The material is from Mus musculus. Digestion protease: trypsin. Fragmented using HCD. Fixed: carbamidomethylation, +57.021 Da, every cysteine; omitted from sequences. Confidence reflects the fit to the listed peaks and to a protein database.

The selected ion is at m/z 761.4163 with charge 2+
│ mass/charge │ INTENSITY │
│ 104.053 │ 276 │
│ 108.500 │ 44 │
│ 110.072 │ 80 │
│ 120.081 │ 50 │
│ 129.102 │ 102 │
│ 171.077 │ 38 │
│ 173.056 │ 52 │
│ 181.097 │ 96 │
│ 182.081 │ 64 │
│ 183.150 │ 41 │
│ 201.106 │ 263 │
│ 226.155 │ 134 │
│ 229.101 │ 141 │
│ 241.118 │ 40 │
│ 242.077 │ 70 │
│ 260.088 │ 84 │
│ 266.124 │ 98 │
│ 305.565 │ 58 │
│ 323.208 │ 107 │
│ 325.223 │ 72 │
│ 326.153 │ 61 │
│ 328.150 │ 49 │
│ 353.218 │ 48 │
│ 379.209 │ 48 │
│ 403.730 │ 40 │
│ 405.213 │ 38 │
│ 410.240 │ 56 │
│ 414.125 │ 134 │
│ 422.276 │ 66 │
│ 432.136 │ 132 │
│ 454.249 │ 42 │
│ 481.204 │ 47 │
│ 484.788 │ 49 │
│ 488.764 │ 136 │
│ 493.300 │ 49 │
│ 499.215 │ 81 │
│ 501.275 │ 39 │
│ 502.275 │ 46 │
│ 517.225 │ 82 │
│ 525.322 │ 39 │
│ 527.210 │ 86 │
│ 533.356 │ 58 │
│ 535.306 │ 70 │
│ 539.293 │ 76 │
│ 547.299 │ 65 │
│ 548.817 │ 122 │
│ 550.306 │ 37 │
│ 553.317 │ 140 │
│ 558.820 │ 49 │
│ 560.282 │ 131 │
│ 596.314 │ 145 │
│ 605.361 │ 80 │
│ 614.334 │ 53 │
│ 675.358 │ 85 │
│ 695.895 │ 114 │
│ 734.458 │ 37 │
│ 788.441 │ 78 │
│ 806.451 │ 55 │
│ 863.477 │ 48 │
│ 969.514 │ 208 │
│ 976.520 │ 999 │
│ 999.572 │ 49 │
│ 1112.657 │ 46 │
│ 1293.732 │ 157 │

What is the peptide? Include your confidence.
MPPKVPQAIHQLY
How sure: confident

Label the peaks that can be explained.
imm(M) = 104.053, a2 = 201.106, y8 = 969.514, y11 = 1293.732, b2 = 229.101, b5 = 553.317, y4 = 560.282, y12^2 = 695.895, internal PPK = 323.208, internal PQAIHQ = 675.358, imm(H) = 110.072, internal PKV = 325.223, b5-H2O = 535.306, internal PPKV = 422.276, internal PQAIH = 547.299, y1 = 182.081, b3 = 326.153, internal PQAI = 410.240, b11^2 = 614.334, internal IHQ = 379.209, b4 = 454.249, a5 = 525.322, y3-H2O = 405.213, b10^2 = 550.306

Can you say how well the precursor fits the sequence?
The calculated m/z equals 761.4160; accordingly, the error equals +0.5 ppm.